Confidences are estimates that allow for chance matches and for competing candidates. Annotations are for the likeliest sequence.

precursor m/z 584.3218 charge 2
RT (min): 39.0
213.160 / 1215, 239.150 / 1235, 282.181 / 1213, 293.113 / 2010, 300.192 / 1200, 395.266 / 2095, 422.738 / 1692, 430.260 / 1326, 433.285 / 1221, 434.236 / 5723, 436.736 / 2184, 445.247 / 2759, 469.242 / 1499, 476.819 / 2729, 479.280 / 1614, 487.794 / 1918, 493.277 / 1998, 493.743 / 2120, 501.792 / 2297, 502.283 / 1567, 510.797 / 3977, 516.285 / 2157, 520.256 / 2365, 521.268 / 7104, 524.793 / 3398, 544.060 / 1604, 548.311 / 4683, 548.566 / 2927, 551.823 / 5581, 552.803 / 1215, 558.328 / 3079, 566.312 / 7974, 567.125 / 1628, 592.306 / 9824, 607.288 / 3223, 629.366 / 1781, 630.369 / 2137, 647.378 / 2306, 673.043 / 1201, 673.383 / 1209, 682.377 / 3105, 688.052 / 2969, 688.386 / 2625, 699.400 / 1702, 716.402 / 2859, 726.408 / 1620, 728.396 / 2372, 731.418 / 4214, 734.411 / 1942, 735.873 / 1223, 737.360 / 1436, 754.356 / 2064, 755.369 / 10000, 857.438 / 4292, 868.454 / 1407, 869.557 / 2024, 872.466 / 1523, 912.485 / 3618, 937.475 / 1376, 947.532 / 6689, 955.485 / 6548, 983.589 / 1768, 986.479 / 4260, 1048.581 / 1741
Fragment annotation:
213.160 b2
282.181 b3-H2O
300.192 b3
395.266 b4-H2O
434.236 y4
469.242 y9-H2O++
516.285 b10-NH3++
521.268 y5
524.793 b10++
558.328 b5-H2O
592.306 y6
629.366 b6-H2O
647.378 b6
716.402 b7-H2O
734.411 b7
737.360 y7-H2O
755.369 y7
868.454 y8
937.475 y9-H2O
947.532 b9
955.485 y9
1048.581 b10
Best match: VLSLYASGRTT
Assignment confidence: secure, 99%
PTMs: none
Elemental formula: C51H86N14O17
Precursor mass error: -0.4 ppm
Intensity explained: 42%
Residues the ladder does not order: V1-L2, G8-R9

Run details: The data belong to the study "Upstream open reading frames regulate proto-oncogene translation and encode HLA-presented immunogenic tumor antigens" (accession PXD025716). The sample analysed here came from Homo sapiens. Conditions of this sample: material: CD34-enriched hematopoietic progenitor cells from mobilized blood; clinical group: benign (no hematological malignancy); extract: HLA class I peptides (W6/32 immunoaffinity); method: nano-LC-MS/MS, Orbitrap Fusion Lumos, CID, positive. Prep note: protease digestion skipped. Frag. method: CID.